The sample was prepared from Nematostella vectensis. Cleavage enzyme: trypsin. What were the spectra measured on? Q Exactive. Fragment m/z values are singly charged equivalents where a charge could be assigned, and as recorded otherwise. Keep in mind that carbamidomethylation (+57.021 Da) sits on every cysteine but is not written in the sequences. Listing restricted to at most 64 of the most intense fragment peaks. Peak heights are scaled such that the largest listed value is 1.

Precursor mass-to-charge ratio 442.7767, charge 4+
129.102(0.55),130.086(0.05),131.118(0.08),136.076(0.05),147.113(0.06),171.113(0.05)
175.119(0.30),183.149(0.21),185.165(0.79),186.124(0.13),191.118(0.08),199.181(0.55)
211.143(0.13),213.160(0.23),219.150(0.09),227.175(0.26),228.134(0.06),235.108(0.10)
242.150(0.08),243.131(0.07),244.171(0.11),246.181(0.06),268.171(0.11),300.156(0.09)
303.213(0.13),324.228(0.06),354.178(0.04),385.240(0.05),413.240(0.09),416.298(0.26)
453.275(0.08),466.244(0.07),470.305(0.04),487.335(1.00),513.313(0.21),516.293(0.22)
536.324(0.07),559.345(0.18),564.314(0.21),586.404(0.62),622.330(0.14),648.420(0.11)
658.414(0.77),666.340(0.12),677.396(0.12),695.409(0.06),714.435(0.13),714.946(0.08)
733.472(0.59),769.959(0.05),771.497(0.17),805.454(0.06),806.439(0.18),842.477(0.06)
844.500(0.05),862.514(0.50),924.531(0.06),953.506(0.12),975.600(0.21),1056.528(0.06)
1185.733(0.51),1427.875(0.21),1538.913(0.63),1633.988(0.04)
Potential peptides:
1. VLQGGKPILEFVAIKR (almost certain, 99%)
Mods: none
Chemical formula: C83H142N22O20
Theoretical neutral mass: 1767.0771 Da
Share of listed intensity explained: 63%
Backbone bonds with an ion: 11 of 15
Species: Nematostella vectensis
Peaks accounted for: 175.119 = y1 | 303.213 = y2 | 416.298 = y3 | 487.335 = y4 | 244.171 = y4++ | 586.404 = y5 | 733.472 = y6 | 862.514 = y7 | 975.600 = y8 | 1185.733 = y10 | 1427.875 = y13 | 714.435 = y13++ | 213.160 = b2 | 470.305 = y4-NH3 | 844.500 = y7-H2O | 648.420 = y11-H2O++ | 1538.913 = y14-NH3 | 769.959 = y14-NH3++ | 185.165 = a2 | 171.113 = internal VA | 183.149 = internal PI-CO | 186.124 = internal GK | 199.181 = internal IL-CO | 211.143 = internal PI | 227.175 = internal IL | 242.150 = internal LQ | 324.228 = internal PIL